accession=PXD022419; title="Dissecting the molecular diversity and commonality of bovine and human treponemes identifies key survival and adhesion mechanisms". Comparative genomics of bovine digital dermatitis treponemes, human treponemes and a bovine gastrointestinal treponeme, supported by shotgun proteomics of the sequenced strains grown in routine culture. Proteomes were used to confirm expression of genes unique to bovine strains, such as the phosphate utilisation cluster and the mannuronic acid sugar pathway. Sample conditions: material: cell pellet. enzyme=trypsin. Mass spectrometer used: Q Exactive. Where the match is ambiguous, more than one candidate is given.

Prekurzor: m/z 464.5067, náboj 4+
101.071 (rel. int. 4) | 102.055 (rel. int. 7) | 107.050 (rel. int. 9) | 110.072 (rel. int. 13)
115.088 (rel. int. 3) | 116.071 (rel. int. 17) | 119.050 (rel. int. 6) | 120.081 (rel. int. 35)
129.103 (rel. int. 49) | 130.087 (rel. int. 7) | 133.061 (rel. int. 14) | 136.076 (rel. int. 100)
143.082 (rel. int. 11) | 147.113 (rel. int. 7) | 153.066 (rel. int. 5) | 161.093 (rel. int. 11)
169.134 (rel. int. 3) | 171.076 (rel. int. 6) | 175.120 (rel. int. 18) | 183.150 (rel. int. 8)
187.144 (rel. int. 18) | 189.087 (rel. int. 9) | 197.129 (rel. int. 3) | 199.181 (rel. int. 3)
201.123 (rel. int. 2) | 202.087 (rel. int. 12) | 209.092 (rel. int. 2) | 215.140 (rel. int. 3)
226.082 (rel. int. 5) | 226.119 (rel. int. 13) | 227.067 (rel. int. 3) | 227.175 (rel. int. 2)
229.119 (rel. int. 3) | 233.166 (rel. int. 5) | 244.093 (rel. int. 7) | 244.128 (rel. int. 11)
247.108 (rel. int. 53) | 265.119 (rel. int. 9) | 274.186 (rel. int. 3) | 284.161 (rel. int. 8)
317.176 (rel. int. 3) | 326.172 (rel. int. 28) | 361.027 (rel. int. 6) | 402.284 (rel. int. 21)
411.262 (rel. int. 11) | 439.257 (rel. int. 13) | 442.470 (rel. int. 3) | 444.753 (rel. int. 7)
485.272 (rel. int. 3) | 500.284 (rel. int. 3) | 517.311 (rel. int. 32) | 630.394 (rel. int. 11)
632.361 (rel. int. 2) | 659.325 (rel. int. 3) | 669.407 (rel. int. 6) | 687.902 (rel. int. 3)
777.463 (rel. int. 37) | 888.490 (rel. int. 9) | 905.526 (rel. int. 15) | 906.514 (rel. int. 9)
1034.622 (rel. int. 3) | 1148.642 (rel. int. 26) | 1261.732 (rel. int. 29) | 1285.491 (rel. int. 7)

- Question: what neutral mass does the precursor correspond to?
  1853.998 Da, found by subtracting 1.00728 from the m/z and multiplying the difference by 4.

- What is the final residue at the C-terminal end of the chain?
  Arginine (R)

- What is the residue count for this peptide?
  It contains 15 residues.

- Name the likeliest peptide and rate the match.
  EYSTILDKQFLDKVR
Chance of being right: 0.99
Runners-up: none

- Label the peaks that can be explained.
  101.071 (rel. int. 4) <imm. Q> | 102.055 (rel. int. 7) <a1> | 107.050 (rel. int. 9) <unknown> | 110.072 (rel. int. 13) <unknown>
115.088 (rel. int. 3) <unknown> | 116.071 (rel. int. 17) <unknown> | 119.050 (rel. int. 6) <unknown> | 120.081 (rel. int. 35) <imm. F>
129.103 (rel. int. 49) <unknown> | 130.087 (rel. int. 7) <unknown> | 133.061 (rel. int. 14) <unknown> | 136.076 (rel. int. 100) <imm. Y>
143.082 (rel. int. 11) <unknown> | 147.113 (rel. int. 7) <unknown> | 153.066 (rel. int. 5) <unknown> | 161.093 (rel. int. 11) <internal ST-CO>
169.134 (rel. int. 3) <unknown> | 171.076 (rel. int. 6) <internal ST-H2O> | 175.120 (rel. int. 18) <y1> | 183.150 (rel. int. 8) <unknown>
187.144 (rel. int. 18) <internal TI-CO> | 189.087 (rel. int. 9) <internal ST> | 197.129 (rel. int. 3) <internal TI-H2O> | 199.181 (rel. int. 3) <internal IL-CO>
201.123 (rel. int. 2) <internal LD-CO> | 202.087 (rel. int. 12) <unknown> | 209.092 (rel. int. 2) <unknown> | 215.140 (rel. int. 3) <internal TI>
226.082 (rel. int. 5) <unknown> | 226.119 (rel. int. 13) <unknown> | 227.067 (rel. int. 3) <unknown> | 227.175 (rel. int. 2) <internal IL>
229.119 (rel. int. 3) <internal LD> | 233.166 (rel. int. 5) <unknown> | 244.093 (rel. int. 7) <unknown> | 244.128 (rel. int. 11) <internal DK>
247.108 (rel. int. 53) <unknown> | 265.119 (rel. int. 9) <a2> | 274.186 (rel. int. 3) <y2> | 284.161 (rel. int. 8) <unknown>
317.176 (rel. int. 3) <unknown> | 326.172 (rel. int. 28) <unknown> | 361.027 (rel. int. 6) <unknown> | 402.284 (rel. int. 21) <y3>
411.262 (rel. int. 11) <unknown> | 439.257 (rel. int. 13) <unknown> | 442.470 (rel. int. 3) <unknown> | 444.753 (rel. int. 7) <y7-NH3^2+>
485.272 (rel. int. 3) <internal LDKQ> | 500.284 (rel. int. 3) <y4-NH3> | 517.311 (rel. int. 32) <y4> | 630.394 (rel. int. 11) <y5>
632.361 (rel. int. 2) <unknown> | 659.325 (rel. int. 3) <unknown> | 669.407 (rel. int. 6) <unknown> | 687.902 (rel. int. 3) <unknown>
777.463 (rel. int. 37) <y6> | 888.490 (rel. int. 9) <y7-NH3> | 905.526 (rel. int. 15) <y7> | 906.514 (rel. int. 9) <unknown>
1034.622 (rel. int. 3) <unknown> | 1148.642 (rel. int. 26) <y9> | 1261.732 (rel. int. 29) <y10> | 1285.491 (rel. int. 7) <unknown>

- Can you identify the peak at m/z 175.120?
  That peak, m/z 175.120, is y1: the last residue (R), charge 1+.

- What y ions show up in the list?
  y1, y2, y3, y4, y5, y6, y7, y9 and y10.